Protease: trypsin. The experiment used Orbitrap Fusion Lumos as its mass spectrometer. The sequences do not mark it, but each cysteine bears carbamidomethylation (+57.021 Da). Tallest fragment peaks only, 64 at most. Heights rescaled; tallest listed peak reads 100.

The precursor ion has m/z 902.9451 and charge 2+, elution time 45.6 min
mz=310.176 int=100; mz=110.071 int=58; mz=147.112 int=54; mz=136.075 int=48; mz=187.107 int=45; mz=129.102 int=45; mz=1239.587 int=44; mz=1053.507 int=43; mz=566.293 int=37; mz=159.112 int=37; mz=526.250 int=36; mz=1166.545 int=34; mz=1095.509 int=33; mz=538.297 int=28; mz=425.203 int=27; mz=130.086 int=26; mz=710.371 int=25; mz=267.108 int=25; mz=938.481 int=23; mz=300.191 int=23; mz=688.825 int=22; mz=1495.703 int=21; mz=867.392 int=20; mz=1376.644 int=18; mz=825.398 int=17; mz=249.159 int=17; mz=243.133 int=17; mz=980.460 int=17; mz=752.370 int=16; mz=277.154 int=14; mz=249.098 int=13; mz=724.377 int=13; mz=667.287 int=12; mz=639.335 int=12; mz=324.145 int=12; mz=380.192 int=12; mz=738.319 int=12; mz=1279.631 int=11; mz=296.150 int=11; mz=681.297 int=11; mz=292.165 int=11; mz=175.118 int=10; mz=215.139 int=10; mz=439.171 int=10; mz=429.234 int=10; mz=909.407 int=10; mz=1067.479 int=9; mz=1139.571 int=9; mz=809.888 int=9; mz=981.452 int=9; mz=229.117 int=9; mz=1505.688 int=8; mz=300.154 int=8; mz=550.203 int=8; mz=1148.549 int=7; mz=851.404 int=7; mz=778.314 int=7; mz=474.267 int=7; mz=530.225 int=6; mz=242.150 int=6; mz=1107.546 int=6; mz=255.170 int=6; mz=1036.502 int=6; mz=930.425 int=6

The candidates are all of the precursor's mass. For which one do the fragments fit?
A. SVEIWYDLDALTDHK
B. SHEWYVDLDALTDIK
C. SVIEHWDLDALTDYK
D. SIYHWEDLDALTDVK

C, SVIEHWDLDALTDYK. b and y ion matches: 6 for A, 1 for B, 24 for C and 1 for D.

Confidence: 99%
Peaks accounted for:
310.176 y2
110.071 immonium H
147.112 y1
136.075 immonium Y
187.107 b2
129.102 y1-H2O
1239.587 y10
1053.507 y9
566.293 b5
159.112 a2
526.250 y4
1166.545 b10
1095.509 b9
538.297 a5
425.203 y3
130.086 y1-NH3
710.371 y6
267.108 EH internal
938.481 y8
300.191 b3
688.825 y11^2
1495.703 b13
867.392 b7
1376.644 y11
825.398 y7
243.133 IE internal
752.370 b6
249.098 EH-H2O internal
724.377 a6
639.335 y5
324.145 HW internal
380.192 IEH internal
1279.631 b11
296.150 HW-CO internal
292.165 y2-H2O
215.139 LT internal
439.171 HWD internal
429.234 b4
809.888 y13^2
229.117 DL internal
1505.688 y12
300.154 LDA internal
530.225 WDLD internal